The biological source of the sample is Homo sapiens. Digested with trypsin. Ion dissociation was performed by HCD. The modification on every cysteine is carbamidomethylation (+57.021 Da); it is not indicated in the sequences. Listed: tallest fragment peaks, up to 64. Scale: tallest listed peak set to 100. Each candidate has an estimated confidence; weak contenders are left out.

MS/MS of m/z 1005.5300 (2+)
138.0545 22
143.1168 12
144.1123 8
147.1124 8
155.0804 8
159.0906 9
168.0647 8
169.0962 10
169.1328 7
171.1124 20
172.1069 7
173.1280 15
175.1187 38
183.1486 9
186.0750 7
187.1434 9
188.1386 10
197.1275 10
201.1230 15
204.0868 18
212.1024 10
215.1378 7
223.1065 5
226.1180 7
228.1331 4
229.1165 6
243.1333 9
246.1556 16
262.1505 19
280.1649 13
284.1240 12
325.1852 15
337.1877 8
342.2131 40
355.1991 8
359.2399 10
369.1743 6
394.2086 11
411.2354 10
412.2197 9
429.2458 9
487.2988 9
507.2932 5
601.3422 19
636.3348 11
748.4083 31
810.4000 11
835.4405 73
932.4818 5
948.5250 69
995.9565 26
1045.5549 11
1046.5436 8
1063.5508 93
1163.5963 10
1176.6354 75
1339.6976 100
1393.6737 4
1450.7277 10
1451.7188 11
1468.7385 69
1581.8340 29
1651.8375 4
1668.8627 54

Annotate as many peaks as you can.
int(SL-CO)	173.1280
y1	175.1187
int(SL)	201.1230
int(LE-CO)	215.1378
int(LD)	229.1165
int(LE)	243.1333
y2	246.1556
b3-NH3	325.1852
b3	342.2131
y3	359.2399
b4-H2O	411.2354
b4-NH3	412.2197
b4	429.2458
y4	487.2988
y5	601.3422
y6	748.4083
y7	835.4405
y8	948.5250
y9	1063.5508
y10	1176.6354
y11	1339.6976
y12-H2O	1450.7277
y12-NH3	1451.7188
y12	1468.7385
y13	1581.8340
b14	1651.8375
y14	1668.8627

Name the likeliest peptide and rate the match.
[Carbamyl]-GLKSLEYLDLSFNQIAR
Assignment confidence: strong
Other contenders: none in contention